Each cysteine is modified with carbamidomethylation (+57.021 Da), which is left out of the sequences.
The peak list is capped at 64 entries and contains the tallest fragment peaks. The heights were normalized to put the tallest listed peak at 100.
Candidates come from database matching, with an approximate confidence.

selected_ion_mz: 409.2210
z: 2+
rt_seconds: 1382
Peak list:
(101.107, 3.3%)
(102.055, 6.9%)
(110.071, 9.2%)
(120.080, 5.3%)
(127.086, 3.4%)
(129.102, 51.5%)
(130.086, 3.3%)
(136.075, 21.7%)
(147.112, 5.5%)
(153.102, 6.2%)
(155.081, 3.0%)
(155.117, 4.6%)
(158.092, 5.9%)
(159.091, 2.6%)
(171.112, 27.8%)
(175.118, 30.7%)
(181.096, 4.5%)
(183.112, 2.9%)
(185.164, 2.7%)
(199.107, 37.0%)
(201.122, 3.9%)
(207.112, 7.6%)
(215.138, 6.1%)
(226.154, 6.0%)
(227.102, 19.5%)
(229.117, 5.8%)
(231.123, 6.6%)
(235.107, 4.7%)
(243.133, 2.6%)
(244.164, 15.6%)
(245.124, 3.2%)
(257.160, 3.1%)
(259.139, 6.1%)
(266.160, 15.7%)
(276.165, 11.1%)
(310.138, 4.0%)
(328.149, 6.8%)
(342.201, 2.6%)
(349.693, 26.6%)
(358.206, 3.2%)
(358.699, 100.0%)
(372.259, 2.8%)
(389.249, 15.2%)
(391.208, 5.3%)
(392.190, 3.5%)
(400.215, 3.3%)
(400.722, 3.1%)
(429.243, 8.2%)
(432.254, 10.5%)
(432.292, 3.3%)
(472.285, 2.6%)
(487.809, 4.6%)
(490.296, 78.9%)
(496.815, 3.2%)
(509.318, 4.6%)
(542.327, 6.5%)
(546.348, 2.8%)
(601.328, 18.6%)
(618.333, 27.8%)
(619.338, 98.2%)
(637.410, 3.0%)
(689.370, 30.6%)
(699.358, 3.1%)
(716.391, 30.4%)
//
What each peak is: y1 +R (175.12) | y2 +T (276.17) | y3 +L (389.25) | y4 +T (490.30) | y5 +E (619.34) | y6 +P (716.39) | y6^2+ (358.70) | b2 +TP (199.11) | b3 +E (328.15) | y1-NH3 (158.09) | y2-NH3 (259.14) | y4-H2O (472.29) | y5-H2O (601.33) | y6-NH3 (699.36) | y6-H2O^2+ (349.69) | b2-H2O (181.10) | b3-H2O (310.14) | a2 (171.11) | precursor-H2O^2+ (400.22) | internal-TL (215.14) | internal-PE (227.10) | Imm-E (102.06)
ID: TPETLTR
Assignment confidence: 90%
PTMs: none | Molecular formula: C34H60N10O13 | Theoretical neutral mass: 816.4341 Da | Explained intensity: 63% | Bond coverage: 6 of 6 | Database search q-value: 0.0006 | Neutral mass: 816.427 Da | Order not shown by the fragments: none

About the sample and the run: Enzymatic digestion was performed using trypsin. The instrument in this experiment was Q Exactive HF-X.